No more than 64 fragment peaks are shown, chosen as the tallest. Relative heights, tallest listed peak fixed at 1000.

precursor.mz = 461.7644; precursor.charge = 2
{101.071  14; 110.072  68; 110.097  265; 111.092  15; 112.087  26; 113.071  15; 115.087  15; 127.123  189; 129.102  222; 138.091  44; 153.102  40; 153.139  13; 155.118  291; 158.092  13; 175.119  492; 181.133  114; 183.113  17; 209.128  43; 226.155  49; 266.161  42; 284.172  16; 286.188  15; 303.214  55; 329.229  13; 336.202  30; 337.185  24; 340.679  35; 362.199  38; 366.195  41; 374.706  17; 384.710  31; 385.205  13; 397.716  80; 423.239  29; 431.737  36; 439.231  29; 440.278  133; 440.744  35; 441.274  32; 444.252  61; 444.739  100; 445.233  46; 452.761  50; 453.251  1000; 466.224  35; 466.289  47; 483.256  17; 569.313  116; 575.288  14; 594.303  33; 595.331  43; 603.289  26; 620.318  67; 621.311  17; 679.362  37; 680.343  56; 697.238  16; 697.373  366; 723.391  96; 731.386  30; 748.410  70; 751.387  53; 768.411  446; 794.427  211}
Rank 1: (+26.02)-KAQEHKR, probability 90%
Mods: an acetaldehyde adduct on the N-terminus
Monoisotopic mass: 921.5144 Da
Precursor mass error: -0.2 ppm
Bond coverage: 6 of 6
Source protein: Transgelin (TAGLN, Q01995)
Position in protein: 155-161
Species: Homo sapiens
Peaks accounted for:
y1 175.119
y2 303.214
y4 569.313
y5 697.373
y6 768.411
y6^2+ 384.710
b1 155.118
b2 226.155
b4 483.256
b5 620.318
b6 748.410
b6^2+ 374.706
y1-17 158.092
y2-17 286.188
y5-18 679.362
y5-17 680.343
y5-17^2+ 340.679
y6-17 751.387
b2-17 209.128
b3-18 336.202
b3-17 337.185
b5-17 603.289
b6-17 731.386
b6-17^2+ 366.195
a1 127.123
parent-18^2+ 452.761
parent-17^2+ 453.251
int HK 266.161
imm(Q) 101.071
imm(H) 110.072
imm(R-17) 112.087

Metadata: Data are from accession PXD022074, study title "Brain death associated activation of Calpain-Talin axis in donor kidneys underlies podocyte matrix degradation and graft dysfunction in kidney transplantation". The sample comes from Homo sapiens. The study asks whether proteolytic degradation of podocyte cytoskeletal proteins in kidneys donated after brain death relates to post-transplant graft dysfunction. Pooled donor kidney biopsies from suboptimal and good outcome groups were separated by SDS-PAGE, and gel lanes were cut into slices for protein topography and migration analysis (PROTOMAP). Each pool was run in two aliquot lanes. Sample details: run type: fraction series; material: kidney cortex biopsy, pooled; fraction: gel slice 20. The digest was prepared with trypsin. Analysis was carried out on Q Exactive HF.